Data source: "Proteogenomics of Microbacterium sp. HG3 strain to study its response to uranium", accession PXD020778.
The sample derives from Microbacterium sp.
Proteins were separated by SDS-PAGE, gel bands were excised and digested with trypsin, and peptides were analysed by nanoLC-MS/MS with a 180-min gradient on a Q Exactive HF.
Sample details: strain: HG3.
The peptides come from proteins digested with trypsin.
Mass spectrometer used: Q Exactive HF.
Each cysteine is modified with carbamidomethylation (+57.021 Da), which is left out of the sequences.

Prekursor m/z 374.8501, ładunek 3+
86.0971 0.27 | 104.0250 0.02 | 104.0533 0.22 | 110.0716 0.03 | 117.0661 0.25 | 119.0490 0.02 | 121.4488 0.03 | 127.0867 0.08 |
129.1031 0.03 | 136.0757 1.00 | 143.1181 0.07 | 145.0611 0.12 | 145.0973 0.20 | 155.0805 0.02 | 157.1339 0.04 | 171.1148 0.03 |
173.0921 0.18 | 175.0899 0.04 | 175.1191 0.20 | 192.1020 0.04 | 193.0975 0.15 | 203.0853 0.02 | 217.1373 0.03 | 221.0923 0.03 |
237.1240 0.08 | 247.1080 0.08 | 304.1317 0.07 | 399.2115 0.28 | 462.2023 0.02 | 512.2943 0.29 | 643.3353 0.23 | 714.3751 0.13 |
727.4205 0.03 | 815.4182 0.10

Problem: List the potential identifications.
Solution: SGYTAMLSHR
Reliability: almost certain

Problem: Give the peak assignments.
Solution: 86.0971 imm. L/I | 104.0533 imm. M | 110.0716 imm. H | 117.0661 a2 | 136.0757 imm. Y | 145.0611 b2 | 145.0973 internal TA-CO | 155.0805 internal TA-H2O | 173.0921 internal TA | 175.0899 internal AM-CO | 175.1191 y1 | 193.0975 internal GY-CO | 203.0853 internal AM | 221.0923 internal GY | 304.1317 internal TAM | 399.2115 y3 | 462.2023 b5-H2O | 512.2943 y4 | 643.3353 y5 | 714.3751 y6 | 815.4182 y7

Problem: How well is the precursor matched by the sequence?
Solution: m/z (calc) = 374.8502; error = -0.3 ppm.

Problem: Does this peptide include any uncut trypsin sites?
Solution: Missed cleavages: none.